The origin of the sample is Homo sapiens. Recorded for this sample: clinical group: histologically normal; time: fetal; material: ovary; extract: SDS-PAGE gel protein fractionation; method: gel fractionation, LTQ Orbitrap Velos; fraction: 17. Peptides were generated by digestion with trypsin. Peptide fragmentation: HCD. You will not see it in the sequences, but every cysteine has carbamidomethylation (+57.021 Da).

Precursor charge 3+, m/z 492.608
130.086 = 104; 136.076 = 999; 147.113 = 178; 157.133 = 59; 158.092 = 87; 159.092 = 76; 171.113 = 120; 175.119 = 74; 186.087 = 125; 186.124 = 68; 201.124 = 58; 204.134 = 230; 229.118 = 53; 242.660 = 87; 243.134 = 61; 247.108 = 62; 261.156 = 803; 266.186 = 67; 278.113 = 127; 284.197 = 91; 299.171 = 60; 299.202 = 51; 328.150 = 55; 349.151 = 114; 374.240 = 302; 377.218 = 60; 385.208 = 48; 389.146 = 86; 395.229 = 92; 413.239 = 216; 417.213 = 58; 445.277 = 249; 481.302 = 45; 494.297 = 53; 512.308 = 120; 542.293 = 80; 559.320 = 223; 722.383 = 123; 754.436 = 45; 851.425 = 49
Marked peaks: 130.086 y1-NH3; 136.076 Y immonium; 147.113 y1; 158.092 NA-CO internal; 171.113 IG internal; 186.087 NA internal; 186.124 y2-H2O; 201.124 EV-CO internal; 204.134 y2; 229.118 EV internal; 243.134 LE internal; 261.156 y3; 266.186 b2-H2O; 278.113 YN internal; 284.197 b2; 299.171 NAI internal; 349.151 YNA internal; 374.240 y4; 395.229 b3-H2O; 413.239 b3; 417.213 y8-H2O++; 445.277 y5; 494.297 b4-H2O; 512.308 b4; 542.293 y6-NH3; 559.320 y6; 722.383 y7; 754.436 b6; 851.425 y8
Candidate: [+42.0106]-LKEVLEYNAIGGK, probability 99%
PTMs: acetylation on the N-terminus | Monoisotopic mass: 1474.8031 Da | Protein: Farnesyl pyrophosphate synthase (FDPS, P14324) | Protein's organism: Homo sapiens | Residues the ladder does not order: L1-K2